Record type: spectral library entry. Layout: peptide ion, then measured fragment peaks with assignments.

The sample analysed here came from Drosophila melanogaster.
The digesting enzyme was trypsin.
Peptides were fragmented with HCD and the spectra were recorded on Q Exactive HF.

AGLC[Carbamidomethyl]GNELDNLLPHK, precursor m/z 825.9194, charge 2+
119.4399 4
120.0807 16
126.1745 3
126.2208 5
126.2389 4
129.1022 7 y1-H2O
130.0862 6 y1-NH3
133.0432 19 Imm-C(cam)
136.0760 13
147.1129 6 y1
154.2480 5
159.0918 3
166.0612 5
175.1189 7
185.1675 3
187.1084 3
197.3586 3
201.1228 5
206.5585 3
207.1237 5
214.1164 6
219.8802 53
219.9055 16
230.0767 3
235.1198 42
242.1499 7 b3
253.1284 4
259.1760 6
266.1592 6 y2-H2O
284.1718 18 y2
294.1541 3
300.7714 3
332.1001 3 int. C[Carbamidomethyl]GN
363.2129 18 y3-H2O
381.1697 4
381.2247 100 y3
461.1432 5 int. C[Carbamidomethyl]GNE
494.3095 7 y4
556.2192 6 b6-NH3
616.8010 4
708.3733 3
721.4359 15 y6
836.4654 7 y7
852.3876 4
869.4228 3
949.5634 5
950.5184 3
1064.4905 4
1078.5721 5
1157.5320 6 b11
1175.5222 5
1192.6041 5
1249.6409 20
1251.6299 4
ID confidence: firm

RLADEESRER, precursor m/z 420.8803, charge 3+
90.8966 5
102.0554 21 Imm-E
110.0716 17
112.0879 7 Imm-R-NH3
112.4688 5
114.7135 4
115.0870 7
120.0819 5
126.1837 5
129.1025 21
130.0866 6
131.1185 7
133.0761 39
136.0759 6
143.1181 47
147.1132 27
149.0234 22
171.1130 6
175.1189 48 y1
183.1490 6
213.9025 5
219.8753 69
219.9021 38
234.1451 19
236.1497 7
274.1512 100 y4++
274.2410 6
276.1665 5
302.7679 6
304.1620 6 y2
306.1605 23
312.6720 5
338.6721 20 y5++
341.2306 6 b3
384.2719 6
394.1896 6 y6-H2O++
397.2049 6
402.2512 6
403.1939 63 y6++
414.8799 7 precursor-H2O+++
415.2068 43 precursor-NH3+++
439.2267 10 b4-NH3
456.2560 69 b4
488.2428 6
496.2273 6 y8++
525.2650 41
530.2667 28 y4-NH3
552.7651 23 y9++
585.3007 29 b5
598.3644 6
601.2926 24
686.3513 7 a6
714.3410 24 b6
773.2071 6
1006.5898 6
ID confidence: firm

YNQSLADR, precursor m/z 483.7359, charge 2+
70.0658 20
72.0816 15
84.0452 4 Imm-Q-NH3
84.0814 24
86.0972 25 Imm-L/I
101.0717 10 Imm-Q
102.0555 2
110.0719 12
119.0497 2
120.0817 3
129.1025 58
130.0867 5
136.0759 100 Imm-Y
147.0442 5
147.1128 7
156.0770 10
173.1282 3
175.1191 26 y1
183.1495 5
185.1651 2
197.1288 2
218.9181 27
226.0827 2
226.1193 3
233.0923 14
233.1289 2
235.1189 7
243.1101 3 int. NQ
249.1601 15
250.1184 2 a2
253.1296 19
258.1456 2
261.0872 11 b2-NH3
261.1205 2
278.1127 11 b2
290.1441 4 y2
336.1778 6 y6-H2O++
344.1592 5 y3-NH3
361.1843 17 y3
362.1768 3
369.1982 2
384.6840 2
385.1837 3
389.1470 2 b3-NH3
402.7274 6
449.2542 2
474.2677 15 y4
476.2694 3
522.3176 2
561.2999 30 y5
577.3436 2
593.3475 3
663.2990 2
671.3445 4 y6-H2O
672.3409 8
689.3586 21 y6
692.3726 5
731.4121 2
736.3906 5
737.3939 14
768.3659 2
786.3759 2 y7-NH3
803.3977 6 y7
805.4514 2
ID confidence: firm

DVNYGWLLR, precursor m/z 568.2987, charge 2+
85.3064 1
86.0971 14 Imm-L/I
87.0560 7 Imm-N
88.0399 8 a1
88.3388 1
110.0718 2
116.4609 1
120.0810 1
126.3000 1
127.0866 6
136.0758 10 Imm-Y
138.1566 1
142.0863 6
154.3365 1
159.0918 5 Imm-W
169.0970 6
175.1193 18 y1
187.0932 2
187.1077 100 a2
187.1271 3
193.3497 1
194.5719 1
199.1087 1
199.1807 3
201.1232 2
215.1029 20 b2
233.0910 2
244.1068 2 int. GW
250.1185 16 int. NY-CO
271.1761 3 y2-NH3
274.4224 2
278.1141 3 int. NY
288.2025 5 y2
302.7679 3
329.1445 12 b3
335.1346 2 int. NYG
357.1947 1 int. GWL
366.2034 1
401.2899 9 y3
411.1099 1
423.1525 2
423.2134 2
461.5835 1
587.3677 12 y4
644.3886 54 y5
807.4515 23 y6
817.4305 2
904.4716 12 y7-NH3
921.4928 38 y7
1031.5245 2
ID confidence: firm

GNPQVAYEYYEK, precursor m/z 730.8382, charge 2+
101.0714 10 Imm-Q
115.0869 24
127.0505 8
129.1026 12 y1-H2O
130.0865 9 y1-NH3
136.0759 20 Imm-Y
147.1127 16 y1
155.0452 6 b2-NH3
172.0724 9 b2
175.1189 11
185.1652 11
187.1449 8
198.1234 14
199.1808 29
213.1600 5
218.7396 26
226.1187 100
227.1757 21
228.1349 7
240.0988 7
243.1364 7
252.1003 6 b3-NH3
258.1451 12 y2-H2O
265.1192 5
269.1251 6 b3
276.1564 11 y2
293.1141 10
325.1864 23 int. PQV
356.2178 8
364.1509 9 int. AYE
368.1586 7
380.1556 13 b4-NH3
396.2264 6 int. PQVA
439.2195 25 y3
456.1794 9 int. YEY
463.2161 5 int. VAYE
479.2250 10 b5-NH3
527.2172 7 int. AYEY
532.2454 11
602.2802 24 y4
603.2927 6
614.8107 6
615.3155 6
620.3210 9
629.2903 11
636.7906 10 y10-NH3++
637.3004 7
645.3083 25 y10++
647.2760 8
718.3107 10
749.3729 6
805.3453 24
862.4584 8
894.3862 25 y6
916.3843 6
933.4033 11
965.4263 67 y7
1034.4465 18
1064.4938 53 y8
1105.4896 13
1175.5258 10 y9-NH3
1192.5636 9 y9
1234.5295 12
1289.6096 7 y10
ID confidence: firm

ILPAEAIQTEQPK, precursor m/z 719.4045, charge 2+
101.0715 32 Imm-Q
110.0719 9
120.0808 8
129.1026 10 y1-H2O
136.0757 22
141.1025 73 int. PA-CO
147.1128 17 y1
159.0765 14
169.0973 83 int. PA
171.1127 15
175.1194 17
185.0560 6
199.1082 8
199.1808 71 a2
201.0868 14 int. AE
202.0818 7
212.0670 6
215.1389 8
218.8152 88
226.1554 7 y2-H2O
227.1752 30 b2
230.0779 53
244.1655 73 y2
270.1454 7
272.1250 7 int. AEA
287.1339 16
298.1401 77 int. PAE
354.2133 17 y3-H2O
355.1977 20 y3-NH3
369.1776 90 int. PAEA
372.2255 8 y3
454.2700 6
482.2622 30 int. PAEAI
487.2168 7 int. QTEQ
501.2647 16 y4
545.3306 7
563.2457 9
597.3140 9 y11-H2O++
602.3146 44 y5
606.2156 6
606.3182 100 y11++
610.3127 18
678.2779 16
687.3152 38
712.3644 16 y6-H2O
713.3542 26 y6-NH3
730.3749 70 y6
777.3392 16
840.4138 16
843.4583 65 y7
853.4026 7
907.4033 6
914.4975 69 y8
968.4708 16
978.9462 7
987.5451 41
1021.4197 7
1022.4390 6
1043.5404 81 y9
1107.4574 19
1108.4591 31
1109.4484 15
1114.5746 57 y10
1211.6276 76 y11
ID confidence: firm